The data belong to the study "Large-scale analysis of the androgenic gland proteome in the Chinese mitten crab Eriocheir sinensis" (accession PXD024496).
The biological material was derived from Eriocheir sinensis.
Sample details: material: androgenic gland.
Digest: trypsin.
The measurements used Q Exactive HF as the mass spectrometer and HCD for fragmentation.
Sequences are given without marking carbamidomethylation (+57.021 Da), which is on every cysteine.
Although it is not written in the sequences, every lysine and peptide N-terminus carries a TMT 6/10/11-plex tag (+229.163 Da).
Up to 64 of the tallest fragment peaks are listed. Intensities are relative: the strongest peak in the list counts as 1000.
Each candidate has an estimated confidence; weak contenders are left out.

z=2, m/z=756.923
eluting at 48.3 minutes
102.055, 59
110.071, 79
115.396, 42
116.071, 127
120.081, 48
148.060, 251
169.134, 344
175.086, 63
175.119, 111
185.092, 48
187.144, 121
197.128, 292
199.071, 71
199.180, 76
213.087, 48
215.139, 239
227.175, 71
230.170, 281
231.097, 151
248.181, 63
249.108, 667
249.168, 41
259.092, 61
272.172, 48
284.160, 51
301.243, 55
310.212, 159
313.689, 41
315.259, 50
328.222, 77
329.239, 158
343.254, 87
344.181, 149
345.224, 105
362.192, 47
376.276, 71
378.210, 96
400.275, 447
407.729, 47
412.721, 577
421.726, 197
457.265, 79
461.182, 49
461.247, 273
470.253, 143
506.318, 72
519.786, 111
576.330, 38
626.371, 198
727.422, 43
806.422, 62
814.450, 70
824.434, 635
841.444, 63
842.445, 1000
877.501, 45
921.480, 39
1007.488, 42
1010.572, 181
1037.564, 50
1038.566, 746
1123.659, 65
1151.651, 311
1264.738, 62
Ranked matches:
1. VAPEESPVLLTE 0.99
PTMs: only the fixed ones
Theoretical neutral mass: 1511.8286 Da
Matched intensity: 71%
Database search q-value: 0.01
Peak annotations: {"102.06": "Imm-E", "148.06": "y1", "169.13": "internal PV-CO", "185.09": "internal SP", "187.14": "internal LT-CO", "197.13": "internal PV", "199.18": "internal LL-CO", "215.14": "internal LT", "227.18": "internal LL", "230.17": "cleaved tag", "231.10": "y2-H2O", "249.11": "y2", "259.09": "internal EE", "284.16": "internal SPV", "301.24": "a1", "310.21": "internal PVL", "328.22": "internal LLT", "329.24": "b1", "344.18": "y3-H2O", "362.19": "y3", "400.28": "b2", "457.27": "y4-H2O", "626.37": "b4", "814.45": "a6", "824.43": "b6-H2O", "842.45": "b6", "921.48": "b7-H2O", "1010.57": "a8", "1038.57": "b8", "1123.66": "a9", "1151.65": "b9", "1264.74": "b10"}